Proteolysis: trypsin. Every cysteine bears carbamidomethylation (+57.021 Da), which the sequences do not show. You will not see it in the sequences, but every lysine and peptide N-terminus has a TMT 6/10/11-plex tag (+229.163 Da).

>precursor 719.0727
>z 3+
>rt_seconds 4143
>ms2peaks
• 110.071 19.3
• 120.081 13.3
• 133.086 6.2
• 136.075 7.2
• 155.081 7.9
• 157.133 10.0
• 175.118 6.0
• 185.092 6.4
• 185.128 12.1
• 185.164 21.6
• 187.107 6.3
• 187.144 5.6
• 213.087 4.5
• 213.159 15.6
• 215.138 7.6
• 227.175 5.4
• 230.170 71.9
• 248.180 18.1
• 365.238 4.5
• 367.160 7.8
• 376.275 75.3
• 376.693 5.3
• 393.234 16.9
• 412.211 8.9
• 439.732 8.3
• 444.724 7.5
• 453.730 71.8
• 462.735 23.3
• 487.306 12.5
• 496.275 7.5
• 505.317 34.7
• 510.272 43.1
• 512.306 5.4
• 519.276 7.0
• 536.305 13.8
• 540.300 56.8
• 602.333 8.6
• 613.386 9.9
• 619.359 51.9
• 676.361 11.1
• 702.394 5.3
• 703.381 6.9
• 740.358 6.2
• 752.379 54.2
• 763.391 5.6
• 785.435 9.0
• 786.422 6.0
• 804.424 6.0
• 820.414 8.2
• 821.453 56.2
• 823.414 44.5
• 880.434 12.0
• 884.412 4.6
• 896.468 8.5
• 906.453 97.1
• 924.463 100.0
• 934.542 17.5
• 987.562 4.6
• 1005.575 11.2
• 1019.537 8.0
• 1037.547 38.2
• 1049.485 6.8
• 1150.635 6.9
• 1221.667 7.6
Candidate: YFPDATILALTTNEK
Assignment confidence: 99%
Lower-ranked matches: none found
Elemental formula: C94[13C]8H161N19[15N]2O29
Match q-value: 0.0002
Precursor neutral mass: 2154.196 Da
Order not shown by the fragments: P3-D4
Peak assignments: {"imm. F": 120.081, "imm. Y": 136.075, "int(LA-CO)": 157.133, "int(PD-CO)": 185.092, "int(LA)": 185.128, "int(TI-CO)": 187.144, "int(PD)": 213.087, "int(TI)": 215.138, "int(IL)": 227.175, "whole tag": 230.170, "a1": 365.238, "y1": 376.275, "b1": 393.234, "y2-H2O": 487.306, "y2": 505.317, "a2": 512.306, "b2": 540.300, "y3-NH3": 602.333, "y3": 619.359, "y4-H2O": 702.394, "y4-NH3": 703.381, "b4": 752.379, "y5-NH3": 804.424, "y5": 821.453, "b5": 823.414, "a6": 896.468, "b6-H2O": 906.453, "b6": 924.463, "y6": 934.542, "y7-H2O": 987.562, "y7": 1005.575, "b7-H2O": 1019.537, "b7": 1037.547, "b8": 1150.635, "b9": 1221.667}